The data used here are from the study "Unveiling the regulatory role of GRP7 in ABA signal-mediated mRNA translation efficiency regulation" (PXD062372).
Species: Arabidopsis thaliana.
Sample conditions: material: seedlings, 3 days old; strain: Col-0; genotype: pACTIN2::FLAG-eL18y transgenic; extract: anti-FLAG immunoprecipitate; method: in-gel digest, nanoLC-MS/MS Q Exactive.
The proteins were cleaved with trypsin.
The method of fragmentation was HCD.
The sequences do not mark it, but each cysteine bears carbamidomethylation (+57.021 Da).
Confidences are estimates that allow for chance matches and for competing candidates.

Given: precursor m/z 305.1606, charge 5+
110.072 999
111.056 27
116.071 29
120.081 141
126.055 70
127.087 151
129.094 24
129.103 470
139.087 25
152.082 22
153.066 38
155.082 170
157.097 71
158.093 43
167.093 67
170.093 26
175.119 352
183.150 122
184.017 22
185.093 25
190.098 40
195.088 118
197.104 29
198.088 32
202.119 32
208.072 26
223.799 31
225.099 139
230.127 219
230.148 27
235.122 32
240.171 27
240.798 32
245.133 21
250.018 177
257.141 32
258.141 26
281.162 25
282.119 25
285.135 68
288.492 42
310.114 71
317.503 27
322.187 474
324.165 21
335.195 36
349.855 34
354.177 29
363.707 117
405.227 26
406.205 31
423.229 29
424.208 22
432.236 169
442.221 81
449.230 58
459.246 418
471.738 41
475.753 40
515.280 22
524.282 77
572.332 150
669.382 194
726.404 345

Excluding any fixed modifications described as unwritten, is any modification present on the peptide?
The answer is no.

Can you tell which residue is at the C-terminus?
Arginine (R).

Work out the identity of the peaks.
- imm H, 110.072
- imm F, 120.081
- int. GP-CO, 127.087
- int. GP, 155.082
- int. PS-CO, 157.097
- y1-NH3, 158.093
- int. HG-CO, 167.093
- y1, 175.119
- int. PS, 185.093
- int. HG, 195.088
- int. SH-CO, 197.104
- y5 3+, 223.799
- int. SH, 225.099
- y3 2+, 230.127
- int. SHG, 282.119
- b8 3+, 285.135
- y7 3+, 288.492
- y8 3+, 317.503
- y2, 322.187
- y5 2+, 335.195
- y9 3+, 349.855
- y6 2+, 363.707
- int. HGPI, 405.227
- y7 2+, 432.236
- y3-NH3, 442.221
- y3, 459.246
- y8 2+, 475.753
- y9-H2O 2+, 515.280
- y9 2+, 524.282
- y4, 572.332
- y5, 669.382
- y6, 726.404

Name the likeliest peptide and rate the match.
MNTKPSHGPIHFR
Est. probability: 0.99
Lower-ranked matches: none found